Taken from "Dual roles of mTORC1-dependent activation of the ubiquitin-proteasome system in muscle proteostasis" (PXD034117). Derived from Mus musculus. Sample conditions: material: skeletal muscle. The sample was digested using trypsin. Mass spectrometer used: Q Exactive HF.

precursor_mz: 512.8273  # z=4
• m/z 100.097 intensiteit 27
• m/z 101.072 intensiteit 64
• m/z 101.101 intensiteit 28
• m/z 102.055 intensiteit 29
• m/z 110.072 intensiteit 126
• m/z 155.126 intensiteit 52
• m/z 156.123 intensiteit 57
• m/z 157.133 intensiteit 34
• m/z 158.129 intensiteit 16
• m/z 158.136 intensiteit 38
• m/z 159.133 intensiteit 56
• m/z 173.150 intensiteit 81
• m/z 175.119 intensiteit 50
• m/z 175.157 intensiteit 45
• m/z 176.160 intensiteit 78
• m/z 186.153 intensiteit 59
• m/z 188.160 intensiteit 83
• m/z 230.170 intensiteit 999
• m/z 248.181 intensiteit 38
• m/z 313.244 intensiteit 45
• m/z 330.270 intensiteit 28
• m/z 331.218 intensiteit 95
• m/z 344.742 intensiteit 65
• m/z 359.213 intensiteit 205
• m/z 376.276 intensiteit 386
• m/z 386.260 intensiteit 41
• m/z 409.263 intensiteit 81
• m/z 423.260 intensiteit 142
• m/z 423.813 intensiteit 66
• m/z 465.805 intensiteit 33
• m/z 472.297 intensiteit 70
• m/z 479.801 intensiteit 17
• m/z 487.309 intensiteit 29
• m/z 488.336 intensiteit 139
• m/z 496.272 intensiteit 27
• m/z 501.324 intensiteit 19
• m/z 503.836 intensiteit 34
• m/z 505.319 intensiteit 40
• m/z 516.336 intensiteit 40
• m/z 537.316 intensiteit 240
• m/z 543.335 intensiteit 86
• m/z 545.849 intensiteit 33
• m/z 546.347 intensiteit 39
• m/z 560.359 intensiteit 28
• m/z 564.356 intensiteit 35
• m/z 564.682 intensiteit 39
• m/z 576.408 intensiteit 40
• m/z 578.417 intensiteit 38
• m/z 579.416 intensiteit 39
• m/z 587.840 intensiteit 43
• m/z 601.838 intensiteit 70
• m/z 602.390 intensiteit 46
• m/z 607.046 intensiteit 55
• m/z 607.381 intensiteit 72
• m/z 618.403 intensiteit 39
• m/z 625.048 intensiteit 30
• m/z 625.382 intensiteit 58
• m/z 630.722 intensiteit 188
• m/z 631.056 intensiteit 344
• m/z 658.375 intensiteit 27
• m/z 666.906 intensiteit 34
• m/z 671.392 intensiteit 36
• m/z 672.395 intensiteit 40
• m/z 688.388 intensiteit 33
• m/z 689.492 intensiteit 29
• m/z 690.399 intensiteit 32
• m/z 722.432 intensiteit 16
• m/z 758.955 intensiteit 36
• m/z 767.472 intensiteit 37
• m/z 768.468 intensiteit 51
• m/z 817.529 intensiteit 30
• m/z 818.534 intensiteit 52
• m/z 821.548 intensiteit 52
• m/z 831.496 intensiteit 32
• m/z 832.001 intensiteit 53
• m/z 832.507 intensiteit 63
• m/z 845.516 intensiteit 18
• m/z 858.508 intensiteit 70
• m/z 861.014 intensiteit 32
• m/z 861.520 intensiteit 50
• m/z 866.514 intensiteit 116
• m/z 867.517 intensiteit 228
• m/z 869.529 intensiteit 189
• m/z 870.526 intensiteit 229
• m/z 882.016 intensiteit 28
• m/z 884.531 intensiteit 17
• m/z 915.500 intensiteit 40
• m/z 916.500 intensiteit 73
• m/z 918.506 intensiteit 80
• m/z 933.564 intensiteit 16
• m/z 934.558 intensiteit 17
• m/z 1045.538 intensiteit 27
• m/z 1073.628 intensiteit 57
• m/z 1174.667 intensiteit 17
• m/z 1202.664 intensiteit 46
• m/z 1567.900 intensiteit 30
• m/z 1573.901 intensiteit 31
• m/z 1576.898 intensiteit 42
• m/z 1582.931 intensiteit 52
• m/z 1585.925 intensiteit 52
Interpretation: [TMT6plex]-EK[TMT6plex]ELDELK[TMT6plex]K[TMT6plex]
Probability correct: 99%
Modifications: a TMT 6/10/11-plex tag on the N-terminus, a TMT 6/10/11-plex tag on K2, a TMT 6/10/11-plex tag on K8 and a TMT 6/10/11-plex tag on K9; Chemical formula: C81[13C]16H166N16[15N]4O26; Precursor mass error: +4.9 ppm; From protein: Sodium/potassium-transporting ATPase subunit alpha-2 (Atp1a2, Q6PIE5); Position in protein: 27-35; Precursor neutral mass: 2047.280 Da; Order not fixed by the main ion series: none
Peak assignments: [(376.276, "y1"), (423.813, "y3^2"), (488.336, "y4^2"), (545.849, "y5^2"), (602.390, "y6^2"), (666.906, "y7^2"), (359.213, "b1"), (845.516, "b3"), (423.260, "b3^2"), (479.801, "b4^2"), (1073.628, "b5"), (537.316, "b5^2"), (1202.664, "b6"), (601.838, "b6^2"), (658.375, "b7^2"), (331.218, "a1"), (1174.667, "a6"), (102.055, "E immonium"), (230.170, "whole tag"), (546.347, "y5^2 13C")]